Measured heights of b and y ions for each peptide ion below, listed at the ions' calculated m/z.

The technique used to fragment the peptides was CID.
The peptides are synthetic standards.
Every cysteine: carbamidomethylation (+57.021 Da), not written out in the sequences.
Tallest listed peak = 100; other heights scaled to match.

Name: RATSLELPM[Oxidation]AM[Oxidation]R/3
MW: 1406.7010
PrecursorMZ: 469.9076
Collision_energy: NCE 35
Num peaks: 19
175.119 1 y1
319.143 100 y5 2+
322.154 2 y2
329.680 8 b6 2+
375.685 25 y6 2+
386.222 41 b7 2+
393.191 2 y3
416.225 2 b4
434.748 3 b8 2+
440.207 2 y7 2+
508.266 2 b9 2+
529.309 5 b5
540.227 3 y4
543.784 2 b10 2+
617.302 4 b11 2+
637.280 68 y5
658.352 48 b6
750.364 4 y6
771.436 40 b7

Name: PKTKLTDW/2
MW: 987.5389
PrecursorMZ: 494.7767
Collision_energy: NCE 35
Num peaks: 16
205.097 60 y1
226.155 38 b2
284.694 4 b5 2+
320.124 19 y2
327.203 6 b3
392.732 62 b7 2+
421.172 19 y3
446.250 21 y7 2+
455.298 11 b4
534.256 6 y4
568.382 13 b5
662.351 15 y5
669.429 15 b6
763.398 100 y6
784.456 62 b7
891.493 13 y7

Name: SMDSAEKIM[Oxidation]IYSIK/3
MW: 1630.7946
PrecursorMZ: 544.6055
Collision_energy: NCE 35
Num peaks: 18
219.080 5 b2
334.107 3 b3
421.139 1 b4
431.702 2 b8 2+
492.176 2 b5
506.299 3 y8 2+
510.292 2 y4
570.820 5 y9 2+
606.339 6 y10 2+
623.376 1 y5
643.294 1 b11 2+
649.855 16 y11 2+
686.810 2 b12 2+
707.368 100 y12 2+
743.352 1 b13 2+
770.412 1 y6
772.889 1 y13 2+
862.398 1 b8